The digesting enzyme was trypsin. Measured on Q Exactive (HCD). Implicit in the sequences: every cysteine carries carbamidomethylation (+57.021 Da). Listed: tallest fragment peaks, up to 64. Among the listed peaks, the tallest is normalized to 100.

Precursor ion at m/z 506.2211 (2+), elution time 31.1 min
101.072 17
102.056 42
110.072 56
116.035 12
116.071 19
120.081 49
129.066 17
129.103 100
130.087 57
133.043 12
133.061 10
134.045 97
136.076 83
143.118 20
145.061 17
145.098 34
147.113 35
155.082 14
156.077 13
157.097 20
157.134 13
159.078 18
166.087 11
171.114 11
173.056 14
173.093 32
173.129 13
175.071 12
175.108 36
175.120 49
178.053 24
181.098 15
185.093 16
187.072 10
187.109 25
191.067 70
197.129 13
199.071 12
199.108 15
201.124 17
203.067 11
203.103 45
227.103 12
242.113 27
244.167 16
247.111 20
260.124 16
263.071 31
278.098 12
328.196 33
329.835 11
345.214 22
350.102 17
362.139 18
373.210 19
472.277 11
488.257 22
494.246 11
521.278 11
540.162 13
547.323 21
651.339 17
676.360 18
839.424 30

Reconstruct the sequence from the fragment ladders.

The precursor ion at m/z 506.2211 carries charge 2+, so its neutral mass is 1010.428 Da.

y series | from C-terminus | start H2O + H+ (19.018):
y1 134.045: +115.027 = D
y2 191.067: +57.022 = G
y3 278.098: +87.031 = S
y5 540.162: +262.064 = a gap, perhaps D + M(+15.99), or M + M
The whole peptide (MH+) lies 471.27 above the last y ion, matching an unresolved gap

b ladder, starting at 1.007 for a proton, read from the N-terminus:
b2 203.103: +202.096 = a gap, perhaps A + M, or T + T
b3 260.124: +57.021 = G
b4 373.210: +113.086 = L/I
b5 472.277: +99.067 = V

Partial sequence: <gap 202.096>GLV<gap 262.064>SGD. Leu and Ile weigh the same, so both are written L.

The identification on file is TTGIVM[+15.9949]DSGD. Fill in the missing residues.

- TT: calculated 202.095, observed 202.096
- M[+15.9949]D: calculated 262.062, observed 262.064
Peptide mass: 1010.423 Da (calculated).

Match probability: 99%
Ions assigned: [(116.035, "y1-H2O"), (134.045, "y1"), (173.056, "y2-H2O"), (175.108, "a2"), (185.093, "b2-H2O"), (191.067, "y2"), (203.103, "b2"), (242.113, "b3-H2O"), (260.124, "b3"), (278.098, "y3"), (345.214, "a4"), (350.102, "M[+15.9949]DS internal"), (362.139, "VM[+15.9949]D internal"), (373.210, "b4"), (472.277, "b5"), (540.162, "y5")]